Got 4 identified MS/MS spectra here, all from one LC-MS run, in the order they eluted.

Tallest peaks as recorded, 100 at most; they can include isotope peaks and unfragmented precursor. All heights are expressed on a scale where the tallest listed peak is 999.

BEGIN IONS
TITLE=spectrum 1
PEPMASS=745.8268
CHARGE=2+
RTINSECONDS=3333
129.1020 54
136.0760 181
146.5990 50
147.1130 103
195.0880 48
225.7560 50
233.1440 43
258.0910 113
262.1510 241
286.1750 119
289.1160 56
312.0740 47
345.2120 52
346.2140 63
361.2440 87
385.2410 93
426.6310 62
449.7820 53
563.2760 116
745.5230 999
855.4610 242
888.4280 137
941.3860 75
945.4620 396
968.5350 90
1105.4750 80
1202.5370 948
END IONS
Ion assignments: y2 262.1510, y5 563.2760, y8 888.4280, y9 945.4620, y10 1105.4750, y11 1202.5370, b3 289.1160, internal-PC[Carbamidomethyl] 258.0910, internal-VSV 286.1750
Candidate sequences:
- SSNPC[Carbamidomethyl]GPEVSVDSR (90%)
Protein: Zinc finger, DBF-type containing 2 (Zdbf2, D4A582); Organism: Rattus norvegicus; Residues whose order the peaks leave open: S1-N3, P7-V9, S10-D12, S13-R14

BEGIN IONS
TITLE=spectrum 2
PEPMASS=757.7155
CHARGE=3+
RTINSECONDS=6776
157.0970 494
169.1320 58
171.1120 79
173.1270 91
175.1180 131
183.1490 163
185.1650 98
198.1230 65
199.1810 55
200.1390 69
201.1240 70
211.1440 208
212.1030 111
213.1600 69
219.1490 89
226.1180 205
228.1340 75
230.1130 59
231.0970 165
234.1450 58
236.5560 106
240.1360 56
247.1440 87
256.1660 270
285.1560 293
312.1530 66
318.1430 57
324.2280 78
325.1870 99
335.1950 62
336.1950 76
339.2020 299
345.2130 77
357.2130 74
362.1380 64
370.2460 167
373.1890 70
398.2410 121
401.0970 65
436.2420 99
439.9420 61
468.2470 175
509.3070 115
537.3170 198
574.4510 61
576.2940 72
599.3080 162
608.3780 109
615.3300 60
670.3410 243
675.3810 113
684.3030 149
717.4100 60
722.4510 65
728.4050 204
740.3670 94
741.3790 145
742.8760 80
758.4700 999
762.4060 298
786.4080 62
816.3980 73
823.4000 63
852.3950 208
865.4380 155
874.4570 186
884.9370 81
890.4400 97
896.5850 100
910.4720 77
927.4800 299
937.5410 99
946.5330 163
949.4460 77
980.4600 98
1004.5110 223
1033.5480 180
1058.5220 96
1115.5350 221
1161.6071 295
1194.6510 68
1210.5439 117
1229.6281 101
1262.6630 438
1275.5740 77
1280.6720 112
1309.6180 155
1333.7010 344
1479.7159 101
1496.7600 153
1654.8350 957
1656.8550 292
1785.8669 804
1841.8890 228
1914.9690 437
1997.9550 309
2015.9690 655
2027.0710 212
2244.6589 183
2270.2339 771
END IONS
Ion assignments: y3 335.1950, y4 436.2420, y5 599.3080, y6 670.3410, y7 741.3790, y9 927.4800, y10 1058.5220, y11 1115.5350, y12 1275.5740, b2 171.1120, b3 285.1560, b4 398.2410, b6 608.3780, b17-18 1654.8350, a4 370.2460
Candidate sequences:
- VANLPLISSTC[Carbamidomethyl]GMVSAAYTSTK (99%)
Residues whose order the peaks leave open: V1-A2, P5-L6, I7-T10, V14-S15, S20-K22

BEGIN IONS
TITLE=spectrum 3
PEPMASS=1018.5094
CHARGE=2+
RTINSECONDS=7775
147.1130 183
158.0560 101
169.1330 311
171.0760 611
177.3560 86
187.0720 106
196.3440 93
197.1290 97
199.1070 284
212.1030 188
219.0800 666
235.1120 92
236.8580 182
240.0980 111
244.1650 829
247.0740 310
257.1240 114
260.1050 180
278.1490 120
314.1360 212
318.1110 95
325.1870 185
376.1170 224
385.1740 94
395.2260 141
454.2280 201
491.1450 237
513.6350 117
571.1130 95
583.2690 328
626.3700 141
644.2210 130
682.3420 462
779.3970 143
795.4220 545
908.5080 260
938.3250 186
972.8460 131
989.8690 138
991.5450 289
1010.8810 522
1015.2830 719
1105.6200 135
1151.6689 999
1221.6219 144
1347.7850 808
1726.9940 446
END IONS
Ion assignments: y1 147.1130, y2 244.1650, y10 1151.6689, y12 1347.7850, b2 247.0740, b3 376.1170, b4 491.1450, a2 219.0800, internal-DPT 314.1360, internal-PNI 325.1870, internal-PTPV 395.2260, internal-PNIE 454.2280, internal-PNIEE 583.2690, internal-PNIEEV 682.3420
Candidate sequences:
- DMEDPTPVPNIEEVLLPK (90%)
Residues whose order the peaks leave open: D1-M2, P5-T6, P7-V8, P9-L16

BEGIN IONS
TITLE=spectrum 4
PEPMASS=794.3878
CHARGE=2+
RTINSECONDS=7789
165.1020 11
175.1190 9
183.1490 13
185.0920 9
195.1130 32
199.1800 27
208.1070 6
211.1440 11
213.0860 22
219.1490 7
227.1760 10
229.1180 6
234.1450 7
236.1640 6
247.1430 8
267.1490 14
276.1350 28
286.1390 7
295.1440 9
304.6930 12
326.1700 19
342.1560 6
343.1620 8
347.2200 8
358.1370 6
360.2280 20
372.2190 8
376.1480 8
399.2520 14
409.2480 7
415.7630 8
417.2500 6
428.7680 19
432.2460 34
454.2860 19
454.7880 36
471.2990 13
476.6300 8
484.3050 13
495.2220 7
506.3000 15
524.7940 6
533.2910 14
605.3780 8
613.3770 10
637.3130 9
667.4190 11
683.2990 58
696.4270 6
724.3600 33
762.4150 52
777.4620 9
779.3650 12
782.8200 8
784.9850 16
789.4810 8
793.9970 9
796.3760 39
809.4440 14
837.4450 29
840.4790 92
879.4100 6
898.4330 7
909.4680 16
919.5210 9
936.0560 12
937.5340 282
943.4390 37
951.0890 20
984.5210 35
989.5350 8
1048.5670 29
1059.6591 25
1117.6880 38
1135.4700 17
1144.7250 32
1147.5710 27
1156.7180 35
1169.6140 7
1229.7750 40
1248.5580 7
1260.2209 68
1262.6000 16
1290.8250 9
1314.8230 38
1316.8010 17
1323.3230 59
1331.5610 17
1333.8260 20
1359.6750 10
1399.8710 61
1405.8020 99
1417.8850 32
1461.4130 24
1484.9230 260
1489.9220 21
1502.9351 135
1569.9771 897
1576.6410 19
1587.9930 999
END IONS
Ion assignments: y1 175.1190, y6 724.3600, y7 837.4450, y8 984.5210, y9 1147.5710, y10 1262.6000, b2 229.1180, b3 326.1700
Candidate sequences:
- LDPDYFISSVFER (90%)
Protein: E3 ubiquitin-protein ligase (Ubr3, D4A7F0); Organism: Rattus norvegicus; Residues whose order the peaks leave open: L1-D2, S8-E12
Further peaks fit a co-eluting peptide: LLPIDGANDLFFQPPPLTPTSK (3+), giving b2 227.1760, y2 234.1450, y4 432.2460, y5 533.2910, y8 840.4790, b9 909.4680, y9 937.5340, b11 1169.6140

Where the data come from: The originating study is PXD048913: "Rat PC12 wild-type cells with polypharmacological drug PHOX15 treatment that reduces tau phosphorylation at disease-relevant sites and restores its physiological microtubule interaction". The specimen is from Rattus norvegicus. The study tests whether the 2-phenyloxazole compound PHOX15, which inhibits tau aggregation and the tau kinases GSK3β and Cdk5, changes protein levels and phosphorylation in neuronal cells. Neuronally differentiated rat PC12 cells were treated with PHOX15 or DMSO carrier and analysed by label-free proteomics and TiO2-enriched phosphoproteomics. NGF-differentiated PC12 cells were lysed in 8 M urea, reduced, alkylated and digested with trypsin/Lys-C; phosphopeptides were enriched with TiO2. Nano-LC on a PepMap C18 column, 180 min gradient, Q Exactive, label-free quantification. The enzyme used for digestion was trypsin. Mass spectrometer: Q Exactive.